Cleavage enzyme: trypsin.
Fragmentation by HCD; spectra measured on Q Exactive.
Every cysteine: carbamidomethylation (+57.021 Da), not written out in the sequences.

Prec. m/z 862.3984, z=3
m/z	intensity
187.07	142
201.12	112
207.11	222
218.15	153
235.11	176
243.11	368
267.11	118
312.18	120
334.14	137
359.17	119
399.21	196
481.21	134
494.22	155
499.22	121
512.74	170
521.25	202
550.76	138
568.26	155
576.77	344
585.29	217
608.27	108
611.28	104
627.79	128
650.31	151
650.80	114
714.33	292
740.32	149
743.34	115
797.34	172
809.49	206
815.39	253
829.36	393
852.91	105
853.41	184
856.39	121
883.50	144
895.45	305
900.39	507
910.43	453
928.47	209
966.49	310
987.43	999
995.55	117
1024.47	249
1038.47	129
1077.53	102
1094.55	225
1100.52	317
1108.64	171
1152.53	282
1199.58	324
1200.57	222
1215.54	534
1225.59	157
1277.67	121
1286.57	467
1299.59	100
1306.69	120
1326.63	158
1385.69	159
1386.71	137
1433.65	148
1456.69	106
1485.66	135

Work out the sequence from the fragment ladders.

The precursor appears at m/z 862.3984 with charge 3+; its neutral mass is 2584.173 Da.

From a start of water plus a proton (19.018), the y ions read from the C-terminal end:
y2 312.18: +293.16 = a gap, perhaps H + R
y3 399.21: +87.03 = S
y4 585.29: +186.08 = W
y5 714.33: +129.04 = E
y6 829.36: +115.03 = D
y7 900.39: +71.03 = A
y8 987.43: +87.04 = S
y9 1100.52: +113.09 = L/I
y10 1215.54: +115.02 = D
y11 1286.57: +71.03 = A
y12 1433.65: +147.08 = F
The gap from the last y ion to the whole peptide (MH+) is 1151.53, which corresponds to residues not identified by this step

Reading the b ions from the N-terminus, with a proton (1.007) as the start:
b ion 187.07: +186.06 = a gap, perhaps W, or A + D, or E + G
b ion 611.28: +424.21 = residues not identified by this step
b ion 740.32: +129.04 = E
b ion 797.34: +57.02 = G
b ion 910.43: +113.09 = L/I
b ion 1024.47: +114.04 = N
b ion 1152.53: +128.06 = Q
b ion 1299.59: +147.06 = F
b ion 1485.66: +186.07 = a gap, perhaps W, or A + D, or E + G

Putting the steps together: [186.06 Da][424.21 Da]EGLNQFADLSADEWS[293.16 Da]. This is not a full sequence. L stands for leucine or isoleucine, which have the same mass.

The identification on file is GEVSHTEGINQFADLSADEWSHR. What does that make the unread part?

GE accounts for the 186.06 gap (calc. 186.064).
VSHT accounts for the 424.21 gap (calc. 424.207).
HR accounts for the 293.16 gap (calc. 293.160).
Whole peptide: calculated 2584.158 Da, measured 2584.173.

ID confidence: 90%
Peak labels: 187.07 [b2] | 201.12 [internal LS] | 243.11 [internal NQ] | 312.18 [y2] | 334.14 [internal FAD] | 399.21 [y3] | 494.22 [y8++] | 512.74 [b10++] | 550.76 [y9++] | 568.26 [y4-NH3] | 576.77 [b11++] | 585.29 [y4] | 608.27 [y10++] | 611.28 [b6] | 714.33 [y5] | 740.32 [b7] | 743.34 [b14++] | 797.34 [b8] | 829.36 [y6] | 856.39 [prec-H2O+++] | 900.39 [y7] | 910.43 [b9] | 987.43 [y8] | 1024.47 [b10] | 1038.47 [y18++] | 1100.52 [y9] | 1152.53 [b11] | 1215.54 [y10] | 1286.57 [y11] | 1299.59 [b12] | 1433.65 [y12] | 1485.66 [b14]